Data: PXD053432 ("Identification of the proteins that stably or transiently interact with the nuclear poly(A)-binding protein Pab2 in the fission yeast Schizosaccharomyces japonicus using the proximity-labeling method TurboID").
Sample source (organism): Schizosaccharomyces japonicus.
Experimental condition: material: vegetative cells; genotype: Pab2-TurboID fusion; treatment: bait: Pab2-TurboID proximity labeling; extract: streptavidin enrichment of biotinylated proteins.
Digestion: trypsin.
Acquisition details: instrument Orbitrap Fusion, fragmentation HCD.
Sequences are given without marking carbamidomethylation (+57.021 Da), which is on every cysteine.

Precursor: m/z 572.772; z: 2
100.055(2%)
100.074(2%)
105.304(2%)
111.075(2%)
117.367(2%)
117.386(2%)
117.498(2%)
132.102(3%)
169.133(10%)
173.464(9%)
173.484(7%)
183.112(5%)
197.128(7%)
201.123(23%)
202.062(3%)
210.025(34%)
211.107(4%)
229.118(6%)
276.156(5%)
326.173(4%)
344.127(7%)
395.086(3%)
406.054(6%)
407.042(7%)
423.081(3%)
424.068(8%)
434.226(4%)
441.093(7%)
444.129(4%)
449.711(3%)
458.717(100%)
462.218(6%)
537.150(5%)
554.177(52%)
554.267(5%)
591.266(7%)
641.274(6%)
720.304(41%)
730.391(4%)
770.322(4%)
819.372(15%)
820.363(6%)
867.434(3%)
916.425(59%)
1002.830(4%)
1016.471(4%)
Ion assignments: 276.156 y2 +EK, 462.218 y4 +GE, 591.266 y5 +E, 720.304 y6 +E, 819.372 y7 +V, 916.425 y8 +P, 458.717 y8^2, 229.118 b2 +EV, 326.173 b3 +P, 449.711 y8-H2O^2, 211.107 b2-H2O, 201.123 a2, 169.133 VP-CO internal, 197.128 VP internal, 641.274 PVEEGE internal
Proposed sequence: EVPVEEGEEK
Reliability: confident, 99%
Alternatives: none
Mods: none
Cleavages seen: 6 of 9
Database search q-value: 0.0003
Source protein: Hsp90-like protein (hsp90, B6JYK3)
Taxon: Schizosaccharomyces japonicus